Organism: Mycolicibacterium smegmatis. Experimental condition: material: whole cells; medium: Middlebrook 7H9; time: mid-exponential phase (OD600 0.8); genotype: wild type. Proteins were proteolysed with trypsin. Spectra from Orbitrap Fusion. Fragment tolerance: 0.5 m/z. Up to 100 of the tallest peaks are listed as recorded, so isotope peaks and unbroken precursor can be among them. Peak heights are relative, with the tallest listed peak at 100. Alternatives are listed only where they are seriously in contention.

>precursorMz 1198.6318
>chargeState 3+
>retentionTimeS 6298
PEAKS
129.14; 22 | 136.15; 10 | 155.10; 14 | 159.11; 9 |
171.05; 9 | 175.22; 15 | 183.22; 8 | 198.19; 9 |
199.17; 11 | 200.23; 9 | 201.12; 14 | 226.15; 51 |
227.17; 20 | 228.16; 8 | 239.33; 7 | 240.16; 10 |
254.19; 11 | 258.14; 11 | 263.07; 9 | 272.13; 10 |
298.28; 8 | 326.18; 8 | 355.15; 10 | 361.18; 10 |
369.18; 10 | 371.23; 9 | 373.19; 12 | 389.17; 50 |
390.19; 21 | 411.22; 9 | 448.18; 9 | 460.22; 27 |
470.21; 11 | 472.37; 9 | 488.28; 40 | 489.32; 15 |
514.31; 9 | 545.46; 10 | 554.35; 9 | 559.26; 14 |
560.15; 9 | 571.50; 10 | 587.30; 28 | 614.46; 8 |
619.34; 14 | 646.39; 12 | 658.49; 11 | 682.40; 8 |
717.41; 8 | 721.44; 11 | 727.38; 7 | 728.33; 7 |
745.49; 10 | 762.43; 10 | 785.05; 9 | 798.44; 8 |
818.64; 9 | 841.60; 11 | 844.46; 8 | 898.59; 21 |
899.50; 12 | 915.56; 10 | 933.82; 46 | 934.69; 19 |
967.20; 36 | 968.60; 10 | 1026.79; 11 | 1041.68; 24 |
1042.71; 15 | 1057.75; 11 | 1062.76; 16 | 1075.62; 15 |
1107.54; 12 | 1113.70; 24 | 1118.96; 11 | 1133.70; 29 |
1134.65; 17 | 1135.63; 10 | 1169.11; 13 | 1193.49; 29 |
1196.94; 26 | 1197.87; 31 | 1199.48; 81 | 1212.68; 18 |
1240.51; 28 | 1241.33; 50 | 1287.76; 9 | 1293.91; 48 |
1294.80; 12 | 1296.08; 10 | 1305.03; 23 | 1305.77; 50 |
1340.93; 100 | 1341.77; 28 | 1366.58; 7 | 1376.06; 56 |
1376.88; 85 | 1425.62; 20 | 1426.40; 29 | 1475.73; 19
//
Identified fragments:
* 175.22 = y1 +R
* 272.13 = y2 +P
* 373.19 = y3 +T
* 470.21 = y4 +P
* 682.40 = y6 +VL
* 898.59 = y8 +SE
* 785.05 = y15²⁺
* 841.60 = y16²⁺ +I
* 933.82 = y18²⁺ +AL
* 1026.79 = y20²⁺ +AD
* 1118.96 = y22²⁺ +IA
* 1240.51 = y25²⁺ +SGV
* 1305.03 = y26²⁺ +E
* 1376.06 = y28²⁺ +AA
* 1425.62 = y29²⁺ +V
* 258.14 = b2 +EK
* 355.15 = b3 +P
* 646.39 = b5 +QY
* 745.49 = b6 +V
* 844.46 = b7 +V
* 915.56 = b8 +A
* 254.19 = y2-H2O
* 1366.58 = y28-H2O²⁺
* 240.16 = b2-H2O
* 727.38 = b6-H2O
* 968.60 = b9-H2O
* 136.15 = Imm-Y
* 899.50 = y8+i
Shortlist:
  EKPQYVVAAESGVIAADALIAAAERGDSEVLPTPR (confidence 99%)
Modifications: none; Chemical formula: C157H257N43O53; Monoisotopic mass: 3592.8737 Da; Error: -0.0 ppm; Share of listed intensity explained: 22%; Bond coverage: 19 of 34; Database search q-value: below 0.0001; Protein match: Phosphoribosylglycinamide formyltransferase 2 Purt (purT, I7F6L3); Residues whose order the peaks leave open: E1-K2, Q4-Y5, S11-V13, I14-A15, A16-D17, A18-L19, A21-D27, S28-E29, V30-L31